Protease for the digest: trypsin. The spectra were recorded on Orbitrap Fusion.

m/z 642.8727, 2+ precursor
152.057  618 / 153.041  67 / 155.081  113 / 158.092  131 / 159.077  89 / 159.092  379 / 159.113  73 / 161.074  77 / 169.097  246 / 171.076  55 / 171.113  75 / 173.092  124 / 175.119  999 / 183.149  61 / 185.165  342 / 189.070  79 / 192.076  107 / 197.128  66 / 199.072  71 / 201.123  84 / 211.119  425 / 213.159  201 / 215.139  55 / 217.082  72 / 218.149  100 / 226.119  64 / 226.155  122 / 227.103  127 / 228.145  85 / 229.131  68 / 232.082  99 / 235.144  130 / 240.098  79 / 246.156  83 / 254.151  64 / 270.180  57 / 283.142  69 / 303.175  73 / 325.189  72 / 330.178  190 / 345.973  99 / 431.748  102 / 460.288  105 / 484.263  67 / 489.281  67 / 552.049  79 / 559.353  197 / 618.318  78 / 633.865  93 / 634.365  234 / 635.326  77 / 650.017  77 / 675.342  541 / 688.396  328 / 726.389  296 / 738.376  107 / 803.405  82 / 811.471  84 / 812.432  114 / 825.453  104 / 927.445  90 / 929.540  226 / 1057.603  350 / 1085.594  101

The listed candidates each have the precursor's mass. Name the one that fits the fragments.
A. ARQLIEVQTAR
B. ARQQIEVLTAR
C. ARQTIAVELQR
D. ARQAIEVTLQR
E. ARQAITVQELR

ARQQIEVLTAR, listed as B. In terms of matched b and y ions, the counts are 5 for A, 11 for B, 5 for C, 5 for D and 4 for E.

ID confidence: 0.99
Peak annotations: y1+ = 175.119, b2-NH3+ = 211.119, y9+ = 1057.603, int(VL-CO) = 185.165, y6+ = 688.396, b6+ = 726.389, precursor-NH3++ = 634.365, y8+ = 929.540, int(VL) = 213.159, y5+ = 559.353, y3-NH3+ = 330.178, y1-NH3+ = 158.092, int(TA) = 173.092, int(TA-H2O) = 155.081, y4+ = 460.288, b7+ = 825.453, precursor-H2O++ = 633.865, b2+ = 228.145, y2+ = 246.156, y2-NH3+ = 229.131, b4+ = 484.263, int(LT-H2O) = 197.128, int(LT) = 215.139